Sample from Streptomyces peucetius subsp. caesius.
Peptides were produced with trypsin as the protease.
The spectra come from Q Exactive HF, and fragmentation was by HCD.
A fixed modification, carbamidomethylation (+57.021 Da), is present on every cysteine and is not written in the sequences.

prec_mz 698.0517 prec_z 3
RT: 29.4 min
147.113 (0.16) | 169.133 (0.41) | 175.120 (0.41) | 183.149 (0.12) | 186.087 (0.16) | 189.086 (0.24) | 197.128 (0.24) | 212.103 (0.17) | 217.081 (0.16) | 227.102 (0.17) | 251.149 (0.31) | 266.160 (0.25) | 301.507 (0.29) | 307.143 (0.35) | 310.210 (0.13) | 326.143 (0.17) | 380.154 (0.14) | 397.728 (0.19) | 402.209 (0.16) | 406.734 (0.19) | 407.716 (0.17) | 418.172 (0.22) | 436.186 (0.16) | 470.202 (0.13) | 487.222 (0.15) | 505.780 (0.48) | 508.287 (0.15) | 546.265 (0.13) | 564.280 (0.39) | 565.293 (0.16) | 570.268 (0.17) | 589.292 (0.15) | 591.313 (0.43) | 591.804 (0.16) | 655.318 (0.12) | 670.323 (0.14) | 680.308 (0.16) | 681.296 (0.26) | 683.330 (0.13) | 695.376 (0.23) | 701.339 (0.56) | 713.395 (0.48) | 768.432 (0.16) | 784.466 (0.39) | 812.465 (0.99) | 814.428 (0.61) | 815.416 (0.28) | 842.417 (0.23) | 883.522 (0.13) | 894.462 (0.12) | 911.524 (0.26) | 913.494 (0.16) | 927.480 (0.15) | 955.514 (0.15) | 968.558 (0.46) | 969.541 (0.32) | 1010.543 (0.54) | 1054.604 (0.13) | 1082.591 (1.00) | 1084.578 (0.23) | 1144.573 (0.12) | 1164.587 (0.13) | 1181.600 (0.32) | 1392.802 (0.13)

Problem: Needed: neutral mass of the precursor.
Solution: Evaluating 3 × (m/z − 1.00728) gives 2091.133 Da.

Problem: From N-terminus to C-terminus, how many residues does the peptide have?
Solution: 19 amino acid residues.

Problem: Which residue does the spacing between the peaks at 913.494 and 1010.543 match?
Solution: Observed 97.049, residue mass 97.053, matched to proline (P).

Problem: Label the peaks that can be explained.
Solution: y1 +K at 147.113, y2 +C at 307.143, y3 +E at 436.186, y4 +K at 564.280, y5 +H at 701.339, y6 +L at 814.428, y6^2 at 407.716, y7 +V at 913.494, y8 +P at 1010.543, y8^2 at 505.780, y10 +GN at 1181.600, y10^2 at 591.313, b4 at 402.209, b7 +PIT at 713.395, b8 +V at 812.465, b8^2 at 406.734, b9 +V at 911.524, b10 +G at 968.558, b11 +N at 1082.591, y3-H2O at 418.172, y4-H2O at 546.265, y5-H2O at 683.330, y10-NH3 at 1164.587, b7-H2O at 695.376, b8-H2O^2 at 397.728, a8 at 784.466, a11 at 1054.604, internal-PV-CO at 169.133, internal-TS at 189.086, internal-PV at 197.128, internal-NP at 212.103, internal-LH at 251.149, internal-HK at 266.160, internal-PVL at 310.210, internal-LHKE at 508.287

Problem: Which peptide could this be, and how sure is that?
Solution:
* GTSRPITVVGNPVLHKECK (confidence 99%)